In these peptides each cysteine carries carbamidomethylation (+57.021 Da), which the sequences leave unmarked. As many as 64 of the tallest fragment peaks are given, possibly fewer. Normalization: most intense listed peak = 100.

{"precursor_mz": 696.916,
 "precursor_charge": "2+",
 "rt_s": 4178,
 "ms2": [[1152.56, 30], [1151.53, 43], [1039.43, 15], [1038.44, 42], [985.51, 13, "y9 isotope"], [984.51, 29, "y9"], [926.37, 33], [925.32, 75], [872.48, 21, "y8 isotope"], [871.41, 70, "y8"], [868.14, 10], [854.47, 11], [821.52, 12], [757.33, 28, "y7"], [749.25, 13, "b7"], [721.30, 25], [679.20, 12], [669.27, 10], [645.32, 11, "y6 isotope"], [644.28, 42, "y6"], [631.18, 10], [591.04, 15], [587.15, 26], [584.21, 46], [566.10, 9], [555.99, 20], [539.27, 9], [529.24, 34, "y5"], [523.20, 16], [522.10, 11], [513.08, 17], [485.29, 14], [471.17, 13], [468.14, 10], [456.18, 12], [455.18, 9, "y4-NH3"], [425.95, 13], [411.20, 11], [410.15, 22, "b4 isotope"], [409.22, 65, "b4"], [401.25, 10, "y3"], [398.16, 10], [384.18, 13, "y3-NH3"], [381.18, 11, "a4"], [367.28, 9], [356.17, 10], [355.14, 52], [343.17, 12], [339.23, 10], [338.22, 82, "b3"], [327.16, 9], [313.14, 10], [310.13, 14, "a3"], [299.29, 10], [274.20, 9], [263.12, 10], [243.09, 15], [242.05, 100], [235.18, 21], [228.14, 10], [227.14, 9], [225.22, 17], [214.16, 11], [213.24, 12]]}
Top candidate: [-17.0265]-QLLALNIDGALLR, probability 99%
PTMs: cyclisation to pyroglutamate on the N-terminus
Elemental formula: C63H109N17O18
Monoisotopic mass: 1391.8136 Da
Share of listed intensity explained: 35%
Bonds covered: 7 of 12
Precursor neutral mass: 1391.817 Da
Order taken from the database: Q1-L3, G9-A10, L11-R13

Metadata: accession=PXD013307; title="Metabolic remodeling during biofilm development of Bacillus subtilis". The sample was taken from Bacillus subtilis subsp. subtilis NCIB 3610 = ATCC 6051 = DSM 10. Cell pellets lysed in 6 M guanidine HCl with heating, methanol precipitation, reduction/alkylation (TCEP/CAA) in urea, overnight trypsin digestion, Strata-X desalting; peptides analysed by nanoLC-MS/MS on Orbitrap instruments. Conditions of this sample: strain: NCIB 3610; material: pellicle biofilm cells; time: 28 h. Enzymatic digestion was performed using trypsin. Which fragmentation method? HCD. Fragment m/z values are accurate only to about 0.5.